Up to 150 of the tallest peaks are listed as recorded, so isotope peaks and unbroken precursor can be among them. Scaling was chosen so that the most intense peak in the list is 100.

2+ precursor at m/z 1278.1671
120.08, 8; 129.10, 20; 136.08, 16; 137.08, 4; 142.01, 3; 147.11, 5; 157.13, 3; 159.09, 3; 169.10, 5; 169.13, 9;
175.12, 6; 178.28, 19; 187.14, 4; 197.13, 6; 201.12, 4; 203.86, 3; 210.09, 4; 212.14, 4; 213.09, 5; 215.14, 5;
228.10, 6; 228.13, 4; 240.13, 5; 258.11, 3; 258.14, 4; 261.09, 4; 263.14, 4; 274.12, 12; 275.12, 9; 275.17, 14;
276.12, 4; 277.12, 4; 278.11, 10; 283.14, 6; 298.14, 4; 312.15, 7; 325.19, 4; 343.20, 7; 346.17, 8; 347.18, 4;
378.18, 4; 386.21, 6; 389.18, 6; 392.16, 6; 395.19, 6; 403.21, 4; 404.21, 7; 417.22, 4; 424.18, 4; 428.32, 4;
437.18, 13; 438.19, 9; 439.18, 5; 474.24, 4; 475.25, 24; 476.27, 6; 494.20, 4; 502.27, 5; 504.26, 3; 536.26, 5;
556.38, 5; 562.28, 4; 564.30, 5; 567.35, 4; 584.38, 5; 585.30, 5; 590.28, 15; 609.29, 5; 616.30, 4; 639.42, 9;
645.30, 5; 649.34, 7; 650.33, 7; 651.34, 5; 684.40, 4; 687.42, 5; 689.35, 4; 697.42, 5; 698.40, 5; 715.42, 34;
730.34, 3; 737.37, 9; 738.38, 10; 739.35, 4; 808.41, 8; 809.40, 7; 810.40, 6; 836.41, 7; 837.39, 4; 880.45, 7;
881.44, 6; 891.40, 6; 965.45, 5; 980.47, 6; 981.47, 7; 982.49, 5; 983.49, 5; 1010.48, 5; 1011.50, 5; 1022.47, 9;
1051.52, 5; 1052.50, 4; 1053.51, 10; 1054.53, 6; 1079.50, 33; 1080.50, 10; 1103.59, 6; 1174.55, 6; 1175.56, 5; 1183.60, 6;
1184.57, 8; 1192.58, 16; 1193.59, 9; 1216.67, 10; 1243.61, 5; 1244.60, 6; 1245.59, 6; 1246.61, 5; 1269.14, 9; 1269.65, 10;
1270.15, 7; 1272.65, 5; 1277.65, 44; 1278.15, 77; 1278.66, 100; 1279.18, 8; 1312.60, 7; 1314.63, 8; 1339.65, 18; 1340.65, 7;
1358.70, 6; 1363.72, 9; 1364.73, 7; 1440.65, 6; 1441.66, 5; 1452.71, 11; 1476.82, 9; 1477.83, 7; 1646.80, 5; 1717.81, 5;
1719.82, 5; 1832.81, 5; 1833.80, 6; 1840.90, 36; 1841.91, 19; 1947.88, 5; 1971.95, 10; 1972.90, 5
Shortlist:
1. KLTLQMPYQLFIGGEFVDAEGAK (0.99)
Modified residues: none; Formula: C118H183N27O34S; Calculated mass: 2554.3141 Da; Share of listed intensity explained: 54%; Cleavages seen: 15 of 22; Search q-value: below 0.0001; Source protein: Cytosolic 10-formyltetrahydrofolate dehydrogenase (Aldh1l1, Q8R0Y6); Neutral mass: 2554.320 Da
Annotated peaks:
1278.66,p++ M+1
1278.15,p++
1840.90,y17+
715.42,b6+
1079.50,y11+
475.25,y5+
129.10,y1-H2O+
1841.91,y17+ M+1
1339.65,y13+
136.08,Imm-Y
1192.58,y12+
590.28,y6+
275.17,y3+
1452.71,y14+
1971.95,y18+
1080.50,y11+ M+1
1216.67,b10+
1269.65,p-H2O++ M+1
1363.72,b11+
1193.59,y12+ M+1
1022.47,y10+
1476.82,b12+
1269.14,p-H2O++
120.08,Imm-F
404.21,y4+
343.20,internal TLQ
1477.83,b12+ M+1
649.34,internal PYQLF
1340.65,y13+ M+1
1270.15,p-H2O++ M+2
836.41,y8+
1364.73,b11+ M+1
197.13,internal LT-H2O
1103.59,b9+
389.18,internal PYQ
1174.55,y12-H2O+
965.45,y9+
1175.56,y12-H2O+ M+1
687.42,a6+
584.38,b5+
556.38,a5+
698.40,b6-NH3+
502.27,internal PYQL
215.14,internal LT
147.11,y1+
228.13,internal IGG
325.19,internal TLQ-H2O
201.12,y2-NH3+
137.08,Imm-Y M+1
689.35,y7+
474.24,internal TLQM
187.14,internal LT-CO
567.35,b5-NH3+
258.14,y3-NH3+
258.11,internal AEG

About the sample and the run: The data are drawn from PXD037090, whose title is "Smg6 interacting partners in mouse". Source species: Mus musculus. The sample: material: chromatoid body from testis; genotype: Smg6 germ-cell conditional knockout (Ngn3-Cre); extract: DDX4 immunoprecipitation (chromatoid body isolation). The digest was prepared with trypsin. The instrument in this experiment was LTQ Orbitrap Elite; ions were fragmented by HCD.